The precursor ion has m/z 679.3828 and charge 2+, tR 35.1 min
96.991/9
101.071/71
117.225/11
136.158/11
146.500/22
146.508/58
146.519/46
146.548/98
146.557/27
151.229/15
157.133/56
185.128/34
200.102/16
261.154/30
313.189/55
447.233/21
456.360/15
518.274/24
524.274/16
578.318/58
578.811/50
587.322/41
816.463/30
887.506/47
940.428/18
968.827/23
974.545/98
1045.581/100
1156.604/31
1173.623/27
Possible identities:
1. ALQASALK[+57.0215]AWGGK, favoured, 75%
Fragment ions: y3 (261.15); y4 (447.23); y5 (518.27); y7 (816.46); y8 (887.51); y9 (974.55); y10 (1045.58); y11 (1173.62); y11(2+) (587.32); b2 (185.13); b3 (313.19); y11-NH3 (1156.60); y11-H2O(2+) (578.32); y11-NH3(2+) (578.81); b6-H2O (524.27); a2 (157.13); QA internal (200.10); Imm-Q (101.07)

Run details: Recorded for this sample: material: aldolase protein. Proteolysis: trypsin. MS2 fragmentation method: HCD.